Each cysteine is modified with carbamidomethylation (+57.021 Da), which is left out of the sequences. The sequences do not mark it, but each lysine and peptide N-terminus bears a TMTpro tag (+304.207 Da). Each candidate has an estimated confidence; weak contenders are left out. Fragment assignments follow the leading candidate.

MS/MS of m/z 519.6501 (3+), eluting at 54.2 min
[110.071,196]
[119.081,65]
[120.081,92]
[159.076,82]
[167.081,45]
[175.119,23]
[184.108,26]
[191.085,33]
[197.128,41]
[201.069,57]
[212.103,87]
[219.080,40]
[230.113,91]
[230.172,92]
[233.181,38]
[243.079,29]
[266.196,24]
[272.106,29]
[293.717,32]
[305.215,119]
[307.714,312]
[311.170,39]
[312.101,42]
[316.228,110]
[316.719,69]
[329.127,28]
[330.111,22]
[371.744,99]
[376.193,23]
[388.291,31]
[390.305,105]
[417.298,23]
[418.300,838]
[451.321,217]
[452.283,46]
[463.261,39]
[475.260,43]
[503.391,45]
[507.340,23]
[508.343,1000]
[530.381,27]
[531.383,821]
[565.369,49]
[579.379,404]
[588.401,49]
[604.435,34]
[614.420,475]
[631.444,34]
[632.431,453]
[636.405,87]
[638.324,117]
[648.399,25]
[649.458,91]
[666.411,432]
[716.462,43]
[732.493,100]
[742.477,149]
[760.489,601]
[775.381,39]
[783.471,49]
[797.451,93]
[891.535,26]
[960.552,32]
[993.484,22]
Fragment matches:
* 451.321 = y_1
* 508.343 = y_2
* 579.379 = y_3
* 666.411 = y_4
* 797.451 = y_5
* 463.261 = y_6 2+
* 418.300 = b_1
* 531.383 = b_2
* 632.431 = b_3
* 760.489 = b_4
* 891.535 = b_5
* 648.399 = y_4-H2O
* 614.420 = b_3-H2O
* 742.477 = b_4-H2O
* 960.552 = b_6-H2O
* 390.305 = a_1
* 503.391 = a_2
* 604.435 = a_3
* 732.493 = a_4
* 159.076 = SA internal
* 191.085 = MS-CO internal
* 201.069 = MS-H2O internal
* 212.103 = TQ-H2O internal
* 219.080 = MS internal
* 230.113 = TQ internal
* 305.215 = whole tag
Putative peptide: LLTQMSAGK (secure, 99%)
Modifications: only the fixed ones; Chemical formula: C56[13C]14H123N13[15N]4O19S; Theoretical neutral mass: 1555.9253 Da; Intensity explained: 74%; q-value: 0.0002; Protein: Trafficking protein particle complex subunit 6B (TRAPPC6B, Q86SZ2); Residues: 101-109; Precursor neutral mass: 1555.928 Da; Residues the ladder does not order: none

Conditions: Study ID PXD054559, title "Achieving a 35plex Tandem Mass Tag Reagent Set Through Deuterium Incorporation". Biological source: Homo sapiens. Experimental condition: material: cells. Digestion was done with trypsin. The fragmentation method was HCD.